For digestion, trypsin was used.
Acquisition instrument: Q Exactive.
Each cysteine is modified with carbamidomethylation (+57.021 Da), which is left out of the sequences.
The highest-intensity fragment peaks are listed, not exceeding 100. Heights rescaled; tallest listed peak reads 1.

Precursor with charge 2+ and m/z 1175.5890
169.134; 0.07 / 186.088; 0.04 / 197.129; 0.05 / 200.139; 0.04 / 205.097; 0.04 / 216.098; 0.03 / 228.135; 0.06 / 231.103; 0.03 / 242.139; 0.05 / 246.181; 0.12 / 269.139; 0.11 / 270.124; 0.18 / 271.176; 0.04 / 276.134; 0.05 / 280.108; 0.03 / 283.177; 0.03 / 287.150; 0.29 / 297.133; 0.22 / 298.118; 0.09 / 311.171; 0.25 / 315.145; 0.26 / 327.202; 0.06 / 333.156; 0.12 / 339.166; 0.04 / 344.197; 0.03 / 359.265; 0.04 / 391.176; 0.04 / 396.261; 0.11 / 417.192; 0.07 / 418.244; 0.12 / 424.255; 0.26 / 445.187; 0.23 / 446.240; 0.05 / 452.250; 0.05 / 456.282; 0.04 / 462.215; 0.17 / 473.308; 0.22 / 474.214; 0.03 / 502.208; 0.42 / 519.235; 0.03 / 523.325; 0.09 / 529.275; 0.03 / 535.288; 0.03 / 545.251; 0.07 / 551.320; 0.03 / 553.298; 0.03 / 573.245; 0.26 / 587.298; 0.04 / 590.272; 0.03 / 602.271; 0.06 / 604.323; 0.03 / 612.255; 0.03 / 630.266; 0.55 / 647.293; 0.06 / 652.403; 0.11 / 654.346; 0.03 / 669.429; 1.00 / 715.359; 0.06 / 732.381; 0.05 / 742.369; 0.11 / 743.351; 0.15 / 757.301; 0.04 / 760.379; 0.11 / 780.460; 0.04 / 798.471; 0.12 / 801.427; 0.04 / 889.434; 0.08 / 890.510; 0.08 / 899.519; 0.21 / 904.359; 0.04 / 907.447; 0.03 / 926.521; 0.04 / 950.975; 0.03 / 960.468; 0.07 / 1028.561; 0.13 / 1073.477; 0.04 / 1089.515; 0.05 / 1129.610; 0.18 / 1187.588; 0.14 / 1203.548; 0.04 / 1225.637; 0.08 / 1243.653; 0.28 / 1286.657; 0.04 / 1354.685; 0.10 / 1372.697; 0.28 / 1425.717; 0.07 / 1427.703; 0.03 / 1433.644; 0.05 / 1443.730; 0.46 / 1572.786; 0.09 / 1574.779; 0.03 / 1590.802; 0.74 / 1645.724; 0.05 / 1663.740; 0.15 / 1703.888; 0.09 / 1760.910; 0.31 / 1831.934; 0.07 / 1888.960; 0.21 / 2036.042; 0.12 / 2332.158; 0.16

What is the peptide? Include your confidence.
  QWFGAGIFAENTETEPVNIVK	99%

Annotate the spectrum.
y2 at 246.181, y3 at 359.265, y4 at 473.308, y6 at 669.429, y7 at 798.471, y8 at 899.519, y9 at 1028.561, y10 at 1129.610, y11 at 1243.653, y12 at 1372.697, y13 at 1443.730, y14 at 1590.802, y15 at 1703.888, y16 at 1760.910, y17 at 1831.934, y18 at 1888.960, y19 at 2036.042, b2 at 315.145, b3 at 462.215, b4 at 519.235, b5 at 590.272, b6 at 647.293, b7 at 760.379, b8 at 907.447, y4-NH3 at 456.282, y6-NH3 at 652.403, y7-H2O at 780.460, y11-H2O at 1225.637, y12-H2O at 1354.685, y13-H2O at 1425.717, y14-H2O at 1572.786, b2-H2O at 297.133, b2-NH3 at 298.118, b3-NH3 at 445.187, b4-NH3 at 502.208, b5-NH3 at 573.245, b6-NH3 at 630.266, b7-H2O at 742.369, b7-NH3 at 743.351, b8-H2O at 889.434, b9-H2O at 960.468, b10-H2O at 1089.515, b11-H2O at 1203.548, b13-H2O at 1433.644, b15-H2O at 1663.740, a2 at 287.150, a7 at 732.381, PV-CO internal at 169.134, GAG internal at 186.088, PV internal at 197.129, NI-CO internal at 200.139, FG internal at 205.097, NT internal at 216.098, NI internal at 228.135, FGA internal at 276.134, PVN internal at 311.171, VNI internal at 327.202, FGAG internal at 333.156, WFG internal at 391.176, PVNI internal at 424.255, PVNIV internal at 523.325

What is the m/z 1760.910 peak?
Ion: y16. m/z: 1760.910. Corresponds to the last 16 residues (GIFAENTETEPVNIVK), charge 1+.